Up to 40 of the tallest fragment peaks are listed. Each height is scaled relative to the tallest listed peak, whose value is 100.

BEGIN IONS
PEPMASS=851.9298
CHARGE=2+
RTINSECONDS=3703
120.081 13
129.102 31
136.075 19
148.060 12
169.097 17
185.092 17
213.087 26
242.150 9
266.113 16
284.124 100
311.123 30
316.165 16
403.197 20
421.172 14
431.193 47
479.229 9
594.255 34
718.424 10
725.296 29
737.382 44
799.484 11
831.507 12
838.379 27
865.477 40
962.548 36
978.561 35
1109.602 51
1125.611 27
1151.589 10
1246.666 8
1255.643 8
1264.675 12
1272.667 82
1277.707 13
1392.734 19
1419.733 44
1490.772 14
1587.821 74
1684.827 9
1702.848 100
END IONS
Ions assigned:
mz,ion
120.08,Imm-F
136.08,Imm-Y
148.06,y(1)+
169.10,internal PA
185.09,a(2)+
213.09,b(2)+
242.15,internal LQ
266.11,b(3)-H2O+
284.12,b(3)+
311.12,y(2)+
316.17,internal PAF
403.20,a(4)+
421.17,y(3)-H2O+
431.19,b(4)+
479.23,internal PAFY
594.26,b(5)+
725.30,b(6)+
737.38,y(6)+
838.38,b(7)+
865.48,y(7)+
978.56,y(8)+
1109.60,y(9)+
1151.59,b(10)+
1246.67,b(11)-H2O+
1255.64,y(10)-NH3+
1264.68,b(11)+
1272.67,y(10)+
1392.73,b(12)+
1419.73,y(11)+
1490.77,y(12)+
1587.82,y(13)+
1702.85,prec+
Best candidate: DPAFYMLKGKLQYE
Chance of being right: 99%
PTMs: none
Formula: C80H119N17O22S
Calculated mass: 1701.8436 Da
Error: +0.8 ppm
Share of listed intensity explained: 87%
Cleavages seen: 12 of 13
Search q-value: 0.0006
Taxon: Homo sapiens
Neutral mass: 1701.845 Da

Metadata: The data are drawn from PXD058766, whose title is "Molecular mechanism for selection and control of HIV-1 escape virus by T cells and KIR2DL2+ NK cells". The study covers Homo sapiens and Human immunodeficiency virus 1. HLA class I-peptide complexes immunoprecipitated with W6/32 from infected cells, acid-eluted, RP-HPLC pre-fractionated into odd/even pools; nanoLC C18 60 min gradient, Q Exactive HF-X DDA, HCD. Experimental condition: strain: CD4.221-C*12:02; material: B lymphoblastoid cells; treatment: HIV-1 NL4-3 PolV472A infection; genotype: virus Pol V472A mutant; time: 3 days post infection; extract: HLA class I peptides (W6/32 immunoprecipitation); fraction: even fraction pool. Undigested sample; no protease applied.